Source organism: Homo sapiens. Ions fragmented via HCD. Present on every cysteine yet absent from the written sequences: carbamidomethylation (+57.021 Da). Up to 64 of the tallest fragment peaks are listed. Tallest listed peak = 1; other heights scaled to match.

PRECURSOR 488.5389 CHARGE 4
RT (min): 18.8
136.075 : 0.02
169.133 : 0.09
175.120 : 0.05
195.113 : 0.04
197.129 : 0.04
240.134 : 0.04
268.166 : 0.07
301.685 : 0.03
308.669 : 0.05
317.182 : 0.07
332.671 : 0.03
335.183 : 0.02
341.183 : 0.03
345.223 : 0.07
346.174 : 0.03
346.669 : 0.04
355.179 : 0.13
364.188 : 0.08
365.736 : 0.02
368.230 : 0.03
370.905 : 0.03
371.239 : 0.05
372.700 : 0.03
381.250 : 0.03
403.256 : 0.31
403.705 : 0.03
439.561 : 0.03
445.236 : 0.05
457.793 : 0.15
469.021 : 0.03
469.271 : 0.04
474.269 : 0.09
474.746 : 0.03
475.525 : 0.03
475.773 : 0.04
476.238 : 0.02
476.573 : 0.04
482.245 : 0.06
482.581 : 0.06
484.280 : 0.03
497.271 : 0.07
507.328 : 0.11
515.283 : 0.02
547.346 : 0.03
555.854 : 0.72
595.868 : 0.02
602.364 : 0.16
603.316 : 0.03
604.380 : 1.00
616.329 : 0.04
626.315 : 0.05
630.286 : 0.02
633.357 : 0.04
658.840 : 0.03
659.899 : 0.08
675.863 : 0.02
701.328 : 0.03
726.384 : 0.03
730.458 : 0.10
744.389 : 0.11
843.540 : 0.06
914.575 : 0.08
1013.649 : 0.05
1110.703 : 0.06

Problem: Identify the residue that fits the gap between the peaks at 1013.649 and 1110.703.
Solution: A gap of 97.054 fits proline (P), residue mass 97.053.

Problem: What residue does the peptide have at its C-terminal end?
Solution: Arginine, i.e. R.

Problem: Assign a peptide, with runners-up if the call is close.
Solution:
  KKEETQPPVALKKEGIR (prob. 0.99)

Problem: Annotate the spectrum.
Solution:
175.120  y1
345.223  y3
474.269  y4
602.364  y5
301.685  y5²⁺
730.458  y6
365.736  y6²⁺
843.540  y7
914.575  y8
457.793  y8²⁺
1013.649  y9
507.328  y9²⁺
1110.703  y10
555.854  y10²⁺
370.905  y10³⁺
604.380  y11²⁺
403.256  y11³⁺
515.283  b4
616.329  b5
308.669  b5²⁺
744.389  b6
372.700  b6²⁺
547.346  y10-NH3²⁺
595.868  y11-NH3²⁺
659.899  y12-NH3²⁺
368.230  b3-H2O
497.271  b4-H2O
726.384  b6-H2O
364.188  b6-NH3²⁺
484.280  parent-NH3⁴⁺
169.133  int. PV-CO
195.113  int. PP
197.129  int. PV
268.166  int. PVA
381.250  int. PVAL

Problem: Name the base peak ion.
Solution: The annotation at m/z 604.380 is y11²⁺, which stands for the last 11 residues (PPVALKKEGIR), charge 2+.

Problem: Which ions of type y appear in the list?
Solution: y1, y3, y4, y5, y6, y7, y8, y9, y10 and y11.

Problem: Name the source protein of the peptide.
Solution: SERPINE1 mRNA-binding protein 1 (SERBP1, Q8NC51), residues 91 to 107.

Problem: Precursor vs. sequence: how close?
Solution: Calc. m/z 488.5388, error +0.1 ppm.